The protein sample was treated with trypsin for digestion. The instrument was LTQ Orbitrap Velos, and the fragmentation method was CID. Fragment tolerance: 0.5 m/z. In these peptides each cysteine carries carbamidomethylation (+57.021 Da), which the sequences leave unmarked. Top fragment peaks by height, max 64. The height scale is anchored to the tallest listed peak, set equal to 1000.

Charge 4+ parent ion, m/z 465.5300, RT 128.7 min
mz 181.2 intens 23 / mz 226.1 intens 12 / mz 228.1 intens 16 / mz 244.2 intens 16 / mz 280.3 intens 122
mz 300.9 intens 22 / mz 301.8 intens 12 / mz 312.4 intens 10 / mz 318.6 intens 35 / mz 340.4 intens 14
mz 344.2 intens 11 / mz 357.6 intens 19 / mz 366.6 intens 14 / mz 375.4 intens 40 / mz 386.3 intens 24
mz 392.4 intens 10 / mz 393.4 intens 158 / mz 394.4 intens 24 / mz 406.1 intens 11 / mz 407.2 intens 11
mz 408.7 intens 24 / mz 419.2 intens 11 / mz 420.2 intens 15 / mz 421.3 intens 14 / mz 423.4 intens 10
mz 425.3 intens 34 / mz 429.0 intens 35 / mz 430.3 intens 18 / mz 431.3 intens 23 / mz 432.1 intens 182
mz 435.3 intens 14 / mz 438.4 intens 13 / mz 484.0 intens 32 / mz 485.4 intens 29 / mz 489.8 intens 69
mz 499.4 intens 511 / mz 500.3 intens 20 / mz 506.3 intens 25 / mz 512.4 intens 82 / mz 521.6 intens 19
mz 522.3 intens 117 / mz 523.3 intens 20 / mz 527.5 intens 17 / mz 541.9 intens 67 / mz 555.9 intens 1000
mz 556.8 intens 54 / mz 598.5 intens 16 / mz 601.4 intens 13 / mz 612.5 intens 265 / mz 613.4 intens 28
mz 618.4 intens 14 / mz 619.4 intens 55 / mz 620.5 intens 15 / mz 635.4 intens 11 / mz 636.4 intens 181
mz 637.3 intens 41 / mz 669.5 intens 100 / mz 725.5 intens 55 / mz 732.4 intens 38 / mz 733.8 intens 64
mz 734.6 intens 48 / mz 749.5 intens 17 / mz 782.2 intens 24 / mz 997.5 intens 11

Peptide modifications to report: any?
Yes, it carries a heavy SILAC label on R3 and a heavy SILAC label on R16.

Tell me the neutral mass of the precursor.
1858.091 Da, i.e. (m/z − 1.00728) × 4.

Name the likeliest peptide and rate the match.
DDR[Label:13C(6)]IHGALLILNELVR[Label:13C(6)] (0.99)

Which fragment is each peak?
555.9 b10 2+; 499.4 b9 2+; 612.5 b11 2+; 432.1 y7 2+; 636.4 y5; 393.4 y3; 280.3 y2; 522.3 y4; 669.5 b12 2+; 619.4 y5-NH3; 637.3 y5 isotope; 732.4 y6-NH3; 506.3 b4; 386.3 b7 2+; 394.4 y3 isotope; 181.2 y1; 523.3 y4 isotope; 620.5 y5-NH3 isotope

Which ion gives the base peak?
m/z 555.9 is assigned as b10 2+, that is, the first 10 residues (DDRIHGALLI), charge 2+.